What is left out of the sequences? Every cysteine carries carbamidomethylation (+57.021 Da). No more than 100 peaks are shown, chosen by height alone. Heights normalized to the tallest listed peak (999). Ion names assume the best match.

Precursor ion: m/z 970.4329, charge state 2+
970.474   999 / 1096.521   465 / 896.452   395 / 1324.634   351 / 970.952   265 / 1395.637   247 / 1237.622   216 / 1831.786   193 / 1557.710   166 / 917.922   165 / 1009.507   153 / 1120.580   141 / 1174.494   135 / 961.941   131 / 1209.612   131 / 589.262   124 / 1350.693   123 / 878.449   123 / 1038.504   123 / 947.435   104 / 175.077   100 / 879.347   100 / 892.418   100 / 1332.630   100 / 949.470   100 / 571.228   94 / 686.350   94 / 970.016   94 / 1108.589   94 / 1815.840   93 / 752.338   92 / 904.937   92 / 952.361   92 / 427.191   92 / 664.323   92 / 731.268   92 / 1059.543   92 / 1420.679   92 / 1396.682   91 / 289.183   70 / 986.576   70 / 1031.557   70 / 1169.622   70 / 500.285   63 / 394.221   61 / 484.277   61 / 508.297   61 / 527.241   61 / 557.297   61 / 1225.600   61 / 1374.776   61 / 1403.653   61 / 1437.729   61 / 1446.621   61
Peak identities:
ion	m/z
y4	508.297
y6	752.338
y9	1009.507
y10	1096.521
y11	1209.612
y12	1324.634
y13	1395.637
b6	731.268
p-NH3++	961.941
Rank 1: WDENADISLGSEDGYLR (confidence 0.90)
Modified residues: none | Precursor error: -4.3 ppm | Explained intensity: 23% | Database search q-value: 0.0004 | Precursor neutral mass: 1938.851 Da

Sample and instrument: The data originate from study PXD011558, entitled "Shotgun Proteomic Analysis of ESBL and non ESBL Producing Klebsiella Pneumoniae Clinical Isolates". This one is from Klebsiella pneumoniae subsp. pneumoniae KP5-1. Digested with trypsin. Spectrometer: TripleTOF 5600.